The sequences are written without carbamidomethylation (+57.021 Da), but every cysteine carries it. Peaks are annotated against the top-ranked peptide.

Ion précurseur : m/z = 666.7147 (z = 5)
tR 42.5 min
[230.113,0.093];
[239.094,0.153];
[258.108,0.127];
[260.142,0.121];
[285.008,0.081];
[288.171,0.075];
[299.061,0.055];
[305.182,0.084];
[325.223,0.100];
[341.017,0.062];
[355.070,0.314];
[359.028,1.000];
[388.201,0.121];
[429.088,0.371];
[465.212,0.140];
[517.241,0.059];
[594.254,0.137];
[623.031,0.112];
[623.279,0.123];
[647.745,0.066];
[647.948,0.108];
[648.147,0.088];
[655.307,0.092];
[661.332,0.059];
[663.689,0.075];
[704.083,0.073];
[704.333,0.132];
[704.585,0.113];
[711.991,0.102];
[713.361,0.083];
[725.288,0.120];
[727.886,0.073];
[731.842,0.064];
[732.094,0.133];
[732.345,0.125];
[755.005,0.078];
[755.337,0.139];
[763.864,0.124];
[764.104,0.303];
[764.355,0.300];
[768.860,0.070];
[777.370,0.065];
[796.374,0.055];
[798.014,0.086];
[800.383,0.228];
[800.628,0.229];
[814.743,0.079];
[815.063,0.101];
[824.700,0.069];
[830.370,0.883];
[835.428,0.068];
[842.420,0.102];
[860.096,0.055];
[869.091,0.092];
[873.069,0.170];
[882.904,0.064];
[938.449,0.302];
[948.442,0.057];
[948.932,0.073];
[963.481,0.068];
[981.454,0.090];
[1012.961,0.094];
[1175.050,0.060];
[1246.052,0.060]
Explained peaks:
305.182	y3 +SAK
465.212	y4 +C
594.254	y5 +E
725.288	y6 +M
711.991	y19+++
755.005	y20+++ +E
798.014	y21+++ +E
830.370	y22+++ +P
873.069	y23+++ +K
938.449	y25+++ +PV
981.454	y26+++ +E
260.142	b2 +MK
388.201	b3 +Q
517.241	b4 +E
713.361	b6 +PV
814.743	b22+++
869.091	b23+++ +Y
325.223	int(PVK)
755.337	y20+++ isotope
Potential peptides:
#1 MKQEPVKPEEGRDMANRIGAFGYMECSAK (0.90)
Calculated mass: 3328.5461 Da | Mass error: -2.7 ppm | Explained intensity: 33% | Bonds covered: 13 of 28 | Protein match: Transforming protein RhoA (RHOA, P61586) | Residues: 134-162 | Precursor neutral mass: 3328.537 Da

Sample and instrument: Species of origin: Homo sapiens. Sample conditions: clinical group: rheumatoid arthritis; material: CD14+ monocytes; method: LC-MS/MS Q Exactive. Cleavage enzyme: trypsin. Fragmentation was done with HCD.